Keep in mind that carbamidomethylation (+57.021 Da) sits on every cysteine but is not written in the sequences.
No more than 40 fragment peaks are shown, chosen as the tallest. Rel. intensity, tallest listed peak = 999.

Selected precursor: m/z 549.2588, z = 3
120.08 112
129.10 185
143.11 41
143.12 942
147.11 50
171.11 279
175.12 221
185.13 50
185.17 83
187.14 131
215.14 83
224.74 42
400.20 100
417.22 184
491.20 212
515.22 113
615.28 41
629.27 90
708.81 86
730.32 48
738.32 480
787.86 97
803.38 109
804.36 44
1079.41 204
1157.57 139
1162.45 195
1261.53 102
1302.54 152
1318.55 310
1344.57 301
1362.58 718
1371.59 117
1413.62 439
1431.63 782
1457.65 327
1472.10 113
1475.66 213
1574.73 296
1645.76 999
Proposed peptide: AVITVPAYFNDNQR with a calcium ion in place of two protons (+37.947 Da); the site is not settled
Confidence: 90%
Measured neutral mass: 1644.755 Da
Peak identities: 120.08 imm F, 143.12 a2, 171.11 b2, 175.12 y1, 187.14 IT-28 internal, 215.14 IT internal, 400.20 y3-17, 417.22 y3, 787.86 y13^2, 1162.45 y9, 1261.53 y10, 1344.57 y11-18, 1362.58 y11, 1457.65 y12-18, 1475.66 y12, 1574.73 y13, 1645.76 parent

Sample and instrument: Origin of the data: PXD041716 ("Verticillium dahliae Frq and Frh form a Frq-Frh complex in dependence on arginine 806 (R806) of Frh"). In terms of species, the sample is from Verticillium dahliae JR2. The sample: strain: JR2; material: mycelium; medium: simulated xylem medium; time: 2 days; extract: GFP pull-down eluate. Enzymatic digestion was performed using trypsin. These spectra were measured on Q Exactive HF. Fragment peaks have been charge-reduced to 1+ wherever their charge could be determined.